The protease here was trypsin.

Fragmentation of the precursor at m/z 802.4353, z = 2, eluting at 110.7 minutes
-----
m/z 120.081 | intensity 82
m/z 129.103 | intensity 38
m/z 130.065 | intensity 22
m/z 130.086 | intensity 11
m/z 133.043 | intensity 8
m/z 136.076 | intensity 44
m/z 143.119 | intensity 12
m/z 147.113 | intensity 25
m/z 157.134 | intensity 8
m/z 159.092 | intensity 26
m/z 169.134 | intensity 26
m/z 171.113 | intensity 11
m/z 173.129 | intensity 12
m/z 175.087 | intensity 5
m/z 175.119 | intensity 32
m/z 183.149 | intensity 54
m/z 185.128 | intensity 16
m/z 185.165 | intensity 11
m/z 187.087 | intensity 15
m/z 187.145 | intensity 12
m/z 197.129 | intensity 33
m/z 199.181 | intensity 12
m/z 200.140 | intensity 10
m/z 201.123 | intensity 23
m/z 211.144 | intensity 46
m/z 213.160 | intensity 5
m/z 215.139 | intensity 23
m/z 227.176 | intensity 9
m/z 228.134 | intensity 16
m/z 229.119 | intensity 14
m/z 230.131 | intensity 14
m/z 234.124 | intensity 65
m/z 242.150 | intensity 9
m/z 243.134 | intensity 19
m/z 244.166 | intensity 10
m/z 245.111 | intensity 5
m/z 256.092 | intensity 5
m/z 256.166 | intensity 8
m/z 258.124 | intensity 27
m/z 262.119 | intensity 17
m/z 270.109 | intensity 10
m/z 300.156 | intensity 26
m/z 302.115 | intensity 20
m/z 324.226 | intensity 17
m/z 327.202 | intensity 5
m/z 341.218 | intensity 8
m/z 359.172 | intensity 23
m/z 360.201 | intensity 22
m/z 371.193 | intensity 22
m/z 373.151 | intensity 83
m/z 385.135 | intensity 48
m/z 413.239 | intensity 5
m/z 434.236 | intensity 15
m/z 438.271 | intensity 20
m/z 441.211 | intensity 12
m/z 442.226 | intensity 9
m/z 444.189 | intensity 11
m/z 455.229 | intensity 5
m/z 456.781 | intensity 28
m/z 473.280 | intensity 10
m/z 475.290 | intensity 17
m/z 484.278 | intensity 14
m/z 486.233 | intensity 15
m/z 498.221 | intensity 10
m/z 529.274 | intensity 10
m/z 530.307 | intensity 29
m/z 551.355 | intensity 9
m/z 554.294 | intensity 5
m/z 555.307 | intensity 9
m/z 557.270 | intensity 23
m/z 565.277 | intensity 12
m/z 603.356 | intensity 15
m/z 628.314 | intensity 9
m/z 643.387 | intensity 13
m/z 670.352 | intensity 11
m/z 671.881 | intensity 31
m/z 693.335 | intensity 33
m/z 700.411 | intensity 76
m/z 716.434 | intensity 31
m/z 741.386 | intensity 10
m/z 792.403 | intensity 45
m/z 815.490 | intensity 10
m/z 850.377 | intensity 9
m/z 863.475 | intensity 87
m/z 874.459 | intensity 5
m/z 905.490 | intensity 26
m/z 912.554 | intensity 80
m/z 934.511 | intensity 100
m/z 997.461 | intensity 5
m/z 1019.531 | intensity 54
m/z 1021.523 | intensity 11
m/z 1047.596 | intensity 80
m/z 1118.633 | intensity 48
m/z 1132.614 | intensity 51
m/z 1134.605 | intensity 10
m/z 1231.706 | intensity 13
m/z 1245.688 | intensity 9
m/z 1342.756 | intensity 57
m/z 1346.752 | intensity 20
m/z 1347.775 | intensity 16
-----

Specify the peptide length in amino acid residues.
16 residues long.

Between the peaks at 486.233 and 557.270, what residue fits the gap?
The step is 71.037; alanine (A) has residue mass 71.037 and matches it.

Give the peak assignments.
| m/z | ion |
|---|---|
| 136.076 | imm. Y |
| 159.092 | imm. W |
| 175.119 | y1 |
| 228.134 | internal GLG |
| 230.131 | a2 |
| 256.166 | internal ALA |
| 258.124 | b2 |
| 300.156 | internal DLA |
| 341.218 | internal GLGI |
| 360.201 | y4 |
| 373.151 | b3 |
| 413.239 | internal DLAL |
| 473.280 | y5 |
| 486.233 | b4 |
| 529.274 | a5 |
| 530.307 | y6 |
| 557.270 | b5 |
| 643.387 | y7 |
| 670.352 | b6 |
| 700.411 | y8 |
| 741.386 | b7 |
| 863.475 | y9 |
| 934.511 | y10 |
| 1047.596 | y11 |
| 1118.633 | y12 |
| 1231.706 | y13 |
| 1346.752 | y14 |

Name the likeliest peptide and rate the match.
AWDLALAYGLGIGGAR
Estimated probability: 99%